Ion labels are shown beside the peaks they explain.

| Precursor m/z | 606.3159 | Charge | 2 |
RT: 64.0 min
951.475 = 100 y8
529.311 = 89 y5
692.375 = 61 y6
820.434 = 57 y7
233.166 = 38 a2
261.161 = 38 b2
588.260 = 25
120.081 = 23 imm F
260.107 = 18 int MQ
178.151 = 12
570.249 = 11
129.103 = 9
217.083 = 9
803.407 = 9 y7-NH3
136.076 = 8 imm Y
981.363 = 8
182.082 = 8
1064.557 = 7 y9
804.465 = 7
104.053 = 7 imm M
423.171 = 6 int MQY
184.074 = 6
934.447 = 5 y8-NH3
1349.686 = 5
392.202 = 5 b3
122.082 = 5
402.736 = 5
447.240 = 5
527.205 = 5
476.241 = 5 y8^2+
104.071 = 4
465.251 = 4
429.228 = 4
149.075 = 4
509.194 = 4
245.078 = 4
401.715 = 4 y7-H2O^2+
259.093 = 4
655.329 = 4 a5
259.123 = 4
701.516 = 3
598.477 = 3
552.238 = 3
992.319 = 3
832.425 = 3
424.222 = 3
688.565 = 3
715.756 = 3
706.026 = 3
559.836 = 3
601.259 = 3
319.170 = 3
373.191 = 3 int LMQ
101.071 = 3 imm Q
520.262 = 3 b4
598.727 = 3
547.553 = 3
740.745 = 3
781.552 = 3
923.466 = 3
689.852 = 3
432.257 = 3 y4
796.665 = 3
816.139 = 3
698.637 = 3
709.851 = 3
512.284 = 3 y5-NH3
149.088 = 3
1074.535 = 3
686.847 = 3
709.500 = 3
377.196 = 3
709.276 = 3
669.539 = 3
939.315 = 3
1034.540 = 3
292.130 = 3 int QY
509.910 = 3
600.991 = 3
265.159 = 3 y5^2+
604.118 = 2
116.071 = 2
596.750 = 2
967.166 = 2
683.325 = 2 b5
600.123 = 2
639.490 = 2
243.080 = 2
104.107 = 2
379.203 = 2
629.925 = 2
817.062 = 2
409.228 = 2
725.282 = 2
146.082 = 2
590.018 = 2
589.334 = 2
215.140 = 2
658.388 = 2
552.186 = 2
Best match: FLMQYPGRSL
Confidence in the match: 99%
Formula: C56H86N14O14S
Matched intensity: 64%
Backbone bonds with an ion: 6 of 9
From protein: ATP-dependent RNA helicase DDX24 (DDX24, Q9GZR7)
Residues: 582-591
Protein's organism: Homo sapiens

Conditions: The origin of the sample is Homo sapiens. The sample: strain: HCT116; material: colon cancer cells. Protease: none. Acquisition was done on Orbitrap Fusion Lumos.